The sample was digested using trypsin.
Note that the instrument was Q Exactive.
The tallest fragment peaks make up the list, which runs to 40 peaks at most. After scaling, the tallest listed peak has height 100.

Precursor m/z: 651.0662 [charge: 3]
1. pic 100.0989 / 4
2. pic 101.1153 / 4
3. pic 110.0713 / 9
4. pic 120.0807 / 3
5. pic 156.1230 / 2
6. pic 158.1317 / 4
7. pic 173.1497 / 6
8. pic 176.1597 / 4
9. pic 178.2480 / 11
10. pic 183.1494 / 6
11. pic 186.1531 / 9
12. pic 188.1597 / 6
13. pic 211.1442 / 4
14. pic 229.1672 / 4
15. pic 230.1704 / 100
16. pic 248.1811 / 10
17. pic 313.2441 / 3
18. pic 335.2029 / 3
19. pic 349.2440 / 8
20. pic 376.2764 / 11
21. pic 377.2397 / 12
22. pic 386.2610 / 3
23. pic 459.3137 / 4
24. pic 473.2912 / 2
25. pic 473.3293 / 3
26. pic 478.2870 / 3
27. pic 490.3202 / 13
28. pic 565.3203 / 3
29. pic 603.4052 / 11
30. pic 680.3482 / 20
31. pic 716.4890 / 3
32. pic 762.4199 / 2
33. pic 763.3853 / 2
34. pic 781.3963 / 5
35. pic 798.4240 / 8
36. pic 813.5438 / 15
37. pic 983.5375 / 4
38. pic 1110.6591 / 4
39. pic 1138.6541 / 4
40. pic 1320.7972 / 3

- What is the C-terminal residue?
  K (lysine).

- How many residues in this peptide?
  11 amino acid residues.

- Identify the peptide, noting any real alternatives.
  (tmt)-FTSDTK(tmt)PIINK(tmt)
Estimated confidence: near certain

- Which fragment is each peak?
  y_1 = 376.2764; y_2 = 490.3202; y_3 = 603.4052; y_4 = 716.4890; y_5 = 813.5438; b_1 = 377.2397; b_2 = 478.2870; b_3 = 565.3203; b_4 = 680.3482; b_5 = 781.3963; b_6 = 1138.6541; y_2-NH3 = 473.2912; b_5-H2O = 763.3853; a_1 = 349.2440; a_6 = 1110.6591; immonium F = 120.0807; cleaved tag = 230.1704

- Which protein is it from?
  Nuclear pore complex protein Nup93 (NUP93, Q8N1F7), residues 601 to 611.

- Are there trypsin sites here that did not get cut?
  Missed sites: 0.

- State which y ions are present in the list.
  y1, y2, y3, y4 and y5.